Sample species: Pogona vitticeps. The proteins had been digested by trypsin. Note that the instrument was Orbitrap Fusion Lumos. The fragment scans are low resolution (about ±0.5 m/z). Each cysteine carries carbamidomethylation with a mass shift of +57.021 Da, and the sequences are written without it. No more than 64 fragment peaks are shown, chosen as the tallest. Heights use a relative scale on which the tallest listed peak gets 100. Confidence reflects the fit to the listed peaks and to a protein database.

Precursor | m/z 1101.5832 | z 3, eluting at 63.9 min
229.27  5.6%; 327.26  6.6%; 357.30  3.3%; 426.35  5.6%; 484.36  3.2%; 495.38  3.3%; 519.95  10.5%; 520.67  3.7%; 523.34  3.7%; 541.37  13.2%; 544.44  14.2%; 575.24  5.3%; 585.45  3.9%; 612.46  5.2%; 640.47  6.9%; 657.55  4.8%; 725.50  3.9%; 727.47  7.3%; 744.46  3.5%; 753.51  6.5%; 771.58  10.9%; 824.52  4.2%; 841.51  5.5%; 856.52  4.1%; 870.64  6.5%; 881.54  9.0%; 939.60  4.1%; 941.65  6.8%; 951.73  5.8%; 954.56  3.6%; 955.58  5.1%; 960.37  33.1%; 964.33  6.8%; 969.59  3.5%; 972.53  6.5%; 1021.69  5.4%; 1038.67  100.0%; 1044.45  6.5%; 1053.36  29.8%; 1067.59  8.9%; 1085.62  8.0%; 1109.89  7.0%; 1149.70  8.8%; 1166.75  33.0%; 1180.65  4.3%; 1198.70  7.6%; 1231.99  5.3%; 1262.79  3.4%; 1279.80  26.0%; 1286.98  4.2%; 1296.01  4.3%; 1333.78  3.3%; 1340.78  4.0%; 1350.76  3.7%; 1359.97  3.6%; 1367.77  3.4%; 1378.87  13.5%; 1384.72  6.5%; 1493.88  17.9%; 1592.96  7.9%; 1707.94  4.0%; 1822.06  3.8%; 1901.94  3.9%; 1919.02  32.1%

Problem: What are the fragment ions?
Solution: 544.44 (y5); 657.55 (y6 +L); 771.58 (y7 +N); 870.64 (y8 +V); 941.65 (y9 +A); 1038.67 (y10 +P); 519.95 (y10++); 1166.75 (y11 +Q); 1279.80 (y12 +L); 1378.87 (y13 +V); 1493.88 (y14 +D); 1592.96 (y15 +V); 1707.94 (y16 +D); 1822.06 (y17 +N); 1919.02 (y18 +P); 960.37 (y18++); 1053.36 (y19++ +W); 1109.89 (y20++ +L); 1231.99 (y22++ +ML); 1296.01 (y23++ +Q); 1359.97 (y24++ +Q); 229.27 (b2 +VE); 585.45 (b5 +LNE); 841.51 (b7 +QQ); 972.53 (b8 +M); 1085.62 (b9 +L); 1198.70 (b10 +L); 1384.72 (b11 +W); 753.51 (y7-H2O); 1021.69 (y10-NH3); 1149.70 (y11-NH3); 1262.79 (y12-NH3); 1350.76 (y24-H2O++); 824.52 (b7-NH3); 955.58 (b8-NH3); 1067.59 (b9-H2O); 1180.65 (b10-H2O); 1367.77 (b11-NH3)

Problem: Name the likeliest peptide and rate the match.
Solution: VELNEQQMLLWPNDVDVLQPAVNLPKGSR [high, 99%]

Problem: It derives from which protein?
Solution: 2',3'-cyclic-nucleotide 3'-phosphodiesterase (CNP, A0A6J0V362), residues 342 to 370.